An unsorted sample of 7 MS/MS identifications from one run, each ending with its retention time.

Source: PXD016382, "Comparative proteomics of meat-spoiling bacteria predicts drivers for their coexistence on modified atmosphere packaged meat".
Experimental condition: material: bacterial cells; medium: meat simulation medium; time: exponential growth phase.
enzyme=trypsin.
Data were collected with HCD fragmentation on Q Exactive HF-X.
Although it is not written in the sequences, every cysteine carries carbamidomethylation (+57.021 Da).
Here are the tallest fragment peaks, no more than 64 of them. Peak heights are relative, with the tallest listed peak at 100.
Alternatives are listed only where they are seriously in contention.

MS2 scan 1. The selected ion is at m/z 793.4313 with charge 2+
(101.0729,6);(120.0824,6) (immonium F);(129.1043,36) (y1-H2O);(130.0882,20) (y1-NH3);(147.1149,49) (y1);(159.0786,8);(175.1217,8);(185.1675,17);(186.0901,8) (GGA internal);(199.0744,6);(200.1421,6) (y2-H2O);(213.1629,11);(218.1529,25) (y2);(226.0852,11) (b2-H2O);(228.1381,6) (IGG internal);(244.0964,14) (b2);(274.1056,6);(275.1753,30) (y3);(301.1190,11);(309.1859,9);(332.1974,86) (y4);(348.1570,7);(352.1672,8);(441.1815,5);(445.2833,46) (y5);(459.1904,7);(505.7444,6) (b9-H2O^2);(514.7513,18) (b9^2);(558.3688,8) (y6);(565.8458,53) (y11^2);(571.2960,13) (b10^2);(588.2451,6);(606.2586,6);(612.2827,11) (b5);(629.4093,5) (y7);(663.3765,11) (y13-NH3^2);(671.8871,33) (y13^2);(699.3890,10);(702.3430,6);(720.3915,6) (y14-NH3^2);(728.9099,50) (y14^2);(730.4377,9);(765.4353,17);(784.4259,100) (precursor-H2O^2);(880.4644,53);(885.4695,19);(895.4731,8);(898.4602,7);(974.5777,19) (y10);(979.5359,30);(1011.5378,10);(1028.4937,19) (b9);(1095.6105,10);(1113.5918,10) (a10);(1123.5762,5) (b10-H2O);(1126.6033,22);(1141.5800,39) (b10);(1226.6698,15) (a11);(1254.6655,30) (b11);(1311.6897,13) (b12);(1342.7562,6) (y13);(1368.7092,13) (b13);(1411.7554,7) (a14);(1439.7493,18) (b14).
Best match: ENPDRPFTAIIGGAK
Posterior probability: 99%
RT: 48.3 min

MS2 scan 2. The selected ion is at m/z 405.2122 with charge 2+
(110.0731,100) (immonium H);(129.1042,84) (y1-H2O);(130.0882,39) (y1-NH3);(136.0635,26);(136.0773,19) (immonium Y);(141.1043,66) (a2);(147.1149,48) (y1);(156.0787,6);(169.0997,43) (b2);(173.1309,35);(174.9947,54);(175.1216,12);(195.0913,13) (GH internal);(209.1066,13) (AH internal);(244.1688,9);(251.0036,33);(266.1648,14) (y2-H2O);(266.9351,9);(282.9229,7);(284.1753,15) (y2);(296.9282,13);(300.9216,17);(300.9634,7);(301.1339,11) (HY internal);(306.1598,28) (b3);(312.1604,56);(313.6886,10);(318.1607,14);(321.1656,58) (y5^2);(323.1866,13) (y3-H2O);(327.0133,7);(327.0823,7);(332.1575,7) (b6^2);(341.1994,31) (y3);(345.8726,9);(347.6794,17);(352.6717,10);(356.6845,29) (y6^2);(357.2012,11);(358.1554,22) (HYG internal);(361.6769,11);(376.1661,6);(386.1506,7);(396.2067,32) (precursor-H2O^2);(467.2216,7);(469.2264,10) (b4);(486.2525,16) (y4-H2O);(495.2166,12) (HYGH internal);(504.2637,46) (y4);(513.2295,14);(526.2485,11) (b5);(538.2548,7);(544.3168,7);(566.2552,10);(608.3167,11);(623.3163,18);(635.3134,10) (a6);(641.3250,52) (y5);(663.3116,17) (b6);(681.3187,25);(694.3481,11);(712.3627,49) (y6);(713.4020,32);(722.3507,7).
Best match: PAHYGHK
Posterior probability: 99%
RT: 27.0 min

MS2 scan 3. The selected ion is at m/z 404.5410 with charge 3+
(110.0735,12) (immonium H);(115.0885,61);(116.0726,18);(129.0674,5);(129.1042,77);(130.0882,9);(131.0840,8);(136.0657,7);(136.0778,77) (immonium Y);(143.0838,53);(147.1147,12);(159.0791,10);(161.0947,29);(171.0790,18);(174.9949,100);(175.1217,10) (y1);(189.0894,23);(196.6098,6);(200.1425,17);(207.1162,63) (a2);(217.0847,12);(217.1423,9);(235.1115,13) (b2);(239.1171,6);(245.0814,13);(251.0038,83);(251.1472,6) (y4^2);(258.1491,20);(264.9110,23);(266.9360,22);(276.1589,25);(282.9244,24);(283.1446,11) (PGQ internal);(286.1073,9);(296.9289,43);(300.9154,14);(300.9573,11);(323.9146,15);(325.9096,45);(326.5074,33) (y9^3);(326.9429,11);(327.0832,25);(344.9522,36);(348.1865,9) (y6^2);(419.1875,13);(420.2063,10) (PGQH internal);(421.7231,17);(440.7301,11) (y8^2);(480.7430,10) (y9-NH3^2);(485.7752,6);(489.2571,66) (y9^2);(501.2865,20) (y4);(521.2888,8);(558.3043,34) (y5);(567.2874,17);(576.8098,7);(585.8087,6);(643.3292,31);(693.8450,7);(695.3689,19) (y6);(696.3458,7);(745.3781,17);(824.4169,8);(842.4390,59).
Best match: YAPGQHGPTQR
Posterior probability: 99%
RT: 21.1 min

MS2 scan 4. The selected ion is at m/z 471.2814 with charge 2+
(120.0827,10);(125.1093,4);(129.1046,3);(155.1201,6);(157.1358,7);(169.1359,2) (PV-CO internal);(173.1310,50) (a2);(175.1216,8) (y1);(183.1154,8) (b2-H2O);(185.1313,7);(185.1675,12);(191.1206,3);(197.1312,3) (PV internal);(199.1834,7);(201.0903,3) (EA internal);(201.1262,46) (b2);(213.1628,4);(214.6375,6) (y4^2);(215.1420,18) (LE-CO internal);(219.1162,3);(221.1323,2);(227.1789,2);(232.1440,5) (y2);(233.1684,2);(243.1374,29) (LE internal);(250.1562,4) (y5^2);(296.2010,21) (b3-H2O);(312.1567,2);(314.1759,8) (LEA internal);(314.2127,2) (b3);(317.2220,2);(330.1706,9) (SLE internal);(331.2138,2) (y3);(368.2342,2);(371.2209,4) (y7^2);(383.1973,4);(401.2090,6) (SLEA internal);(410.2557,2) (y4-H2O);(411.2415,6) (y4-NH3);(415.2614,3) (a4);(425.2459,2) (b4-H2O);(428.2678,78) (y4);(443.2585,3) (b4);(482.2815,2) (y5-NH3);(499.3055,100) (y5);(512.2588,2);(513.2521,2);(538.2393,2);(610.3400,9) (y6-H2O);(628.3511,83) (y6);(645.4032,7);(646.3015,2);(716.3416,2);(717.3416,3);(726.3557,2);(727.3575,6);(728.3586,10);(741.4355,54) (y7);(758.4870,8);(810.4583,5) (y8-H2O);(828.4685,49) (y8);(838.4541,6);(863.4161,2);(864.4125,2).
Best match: LSLEAPVGR
Posterior probability: 99%
RT: 50.2 min

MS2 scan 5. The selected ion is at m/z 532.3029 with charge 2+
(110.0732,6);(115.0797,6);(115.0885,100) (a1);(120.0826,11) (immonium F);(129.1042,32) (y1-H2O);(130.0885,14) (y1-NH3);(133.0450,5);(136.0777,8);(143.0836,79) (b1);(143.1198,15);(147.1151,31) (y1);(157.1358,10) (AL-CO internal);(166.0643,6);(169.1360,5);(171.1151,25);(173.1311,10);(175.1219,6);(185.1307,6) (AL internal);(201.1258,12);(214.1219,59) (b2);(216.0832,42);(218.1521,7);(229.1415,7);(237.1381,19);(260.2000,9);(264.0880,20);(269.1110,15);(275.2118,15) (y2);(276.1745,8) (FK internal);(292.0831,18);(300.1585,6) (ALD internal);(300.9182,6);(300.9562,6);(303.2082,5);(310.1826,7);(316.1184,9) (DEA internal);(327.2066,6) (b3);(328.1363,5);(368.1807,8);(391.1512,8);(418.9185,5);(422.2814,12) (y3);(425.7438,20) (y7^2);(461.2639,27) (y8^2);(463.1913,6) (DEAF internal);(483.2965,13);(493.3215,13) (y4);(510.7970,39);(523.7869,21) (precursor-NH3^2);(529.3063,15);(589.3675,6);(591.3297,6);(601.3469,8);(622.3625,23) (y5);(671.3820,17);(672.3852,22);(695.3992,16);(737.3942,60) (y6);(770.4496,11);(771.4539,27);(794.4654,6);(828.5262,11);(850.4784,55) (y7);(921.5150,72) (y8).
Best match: (carb)-VALDEAFKK
Posterior probability: 85%
RT: 46.6 min

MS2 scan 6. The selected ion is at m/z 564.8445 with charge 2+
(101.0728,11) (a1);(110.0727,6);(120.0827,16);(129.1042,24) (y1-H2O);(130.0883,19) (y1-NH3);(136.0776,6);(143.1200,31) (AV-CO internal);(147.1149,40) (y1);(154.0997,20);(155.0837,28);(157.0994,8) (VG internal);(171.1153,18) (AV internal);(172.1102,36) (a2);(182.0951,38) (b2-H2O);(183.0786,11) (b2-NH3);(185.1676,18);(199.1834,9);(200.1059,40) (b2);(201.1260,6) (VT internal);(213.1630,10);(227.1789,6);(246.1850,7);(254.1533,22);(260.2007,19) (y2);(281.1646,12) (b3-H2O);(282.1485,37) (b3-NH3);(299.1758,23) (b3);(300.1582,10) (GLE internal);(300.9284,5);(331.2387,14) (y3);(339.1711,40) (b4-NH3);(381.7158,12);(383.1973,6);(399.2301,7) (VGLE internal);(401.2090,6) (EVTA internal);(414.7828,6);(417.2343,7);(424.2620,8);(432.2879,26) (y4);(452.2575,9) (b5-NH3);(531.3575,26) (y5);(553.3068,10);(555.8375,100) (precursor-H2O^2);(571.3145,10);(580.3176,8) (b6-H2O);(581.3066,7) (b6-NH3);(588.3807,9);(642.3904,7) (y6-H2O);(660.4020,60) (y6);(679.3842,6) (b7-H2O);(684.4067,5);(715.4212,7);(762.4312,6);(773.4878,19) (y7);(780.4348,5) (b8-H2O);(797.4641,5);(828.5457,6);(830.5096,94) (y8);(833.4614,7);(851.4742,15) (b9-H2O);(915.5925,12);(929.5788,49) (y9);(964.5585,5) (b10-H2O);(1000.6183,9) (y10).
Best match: QAVGLEVTAIK
Posterior probability: 99%
RT: 51.7 min

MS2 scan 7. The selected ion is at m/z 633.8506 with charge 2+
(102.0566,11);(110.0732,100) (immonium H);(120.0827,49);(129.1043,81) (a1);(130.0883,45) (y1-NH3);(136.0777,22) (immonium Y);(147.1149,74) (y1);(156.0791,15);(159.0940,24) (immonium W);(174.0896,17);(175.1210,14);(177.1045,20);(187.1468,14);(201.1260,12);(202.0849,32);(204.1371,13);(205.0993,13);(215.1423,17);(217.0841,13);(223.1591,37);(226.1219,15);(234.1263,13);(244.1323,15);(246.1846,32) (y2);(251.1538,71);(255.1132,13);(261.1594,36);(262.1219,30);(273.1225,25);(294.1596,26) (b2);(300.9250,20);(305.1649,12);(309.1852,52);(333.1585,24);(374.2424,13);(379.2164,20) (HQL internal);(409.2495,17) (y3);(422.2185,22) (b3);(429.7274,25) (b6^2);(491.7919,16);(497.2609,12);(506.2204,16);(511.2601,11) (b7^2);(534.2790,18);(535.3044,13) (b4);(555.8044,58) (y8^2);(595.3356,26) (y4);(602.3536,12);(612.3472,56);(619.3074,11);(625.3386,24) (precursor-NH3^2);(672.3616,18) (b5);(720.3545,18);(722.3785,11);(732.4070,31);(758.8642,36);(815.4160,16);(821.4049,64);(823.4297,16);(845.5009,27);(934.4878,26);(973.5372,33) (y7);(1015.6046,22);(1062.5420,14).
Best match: (carb)-LHQLHWYVK
Posterior probability: 90%
RT: 46.7 min